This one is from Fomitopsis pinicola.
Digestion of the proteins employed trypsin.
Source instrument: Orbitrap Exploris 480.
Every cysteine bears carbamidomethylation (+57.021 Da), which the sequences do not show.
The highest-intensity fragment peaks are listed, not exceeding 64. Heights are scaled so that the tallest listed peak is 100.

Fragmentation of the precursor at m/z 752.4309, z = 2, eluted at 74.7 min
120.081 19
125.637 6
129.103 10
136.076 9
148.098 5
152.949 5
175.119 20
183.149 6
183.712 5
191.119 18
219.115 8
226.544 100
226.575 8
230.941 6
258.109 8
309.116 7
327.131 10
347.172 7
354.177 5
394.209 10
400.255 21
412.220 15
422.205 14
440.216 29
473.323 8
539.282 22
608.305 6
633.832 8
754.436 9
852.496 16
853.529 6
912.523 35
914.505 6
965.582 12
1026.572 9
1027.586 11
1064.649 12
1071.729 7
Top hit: [-17.0265]-QQSIVIVPANAPGVK
Probability: 90%
Formula: C68H114N18O20; Intensity explained: 33%; Backbone bonds with an ion: 5 of 14; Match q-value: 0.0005
Fragment annotation:
| m/z | ion |
|---|---|
| 400.255 | y4 |
| 852.496 | y9 |
| 965.582 | y10 +I |
| 1064.649 | y11 +V |
| 327.131 | b3 +[-17.0265]-QQS |
| 440.216 | b4 +I |
| 539.282 | b5 +V |
| 129.103 | y1-H2O |
| 309.116 | b3-H2O |
| 422.205 | b4-H2O |
| 412.220 | a4 |
| 354.177 | internal PANA |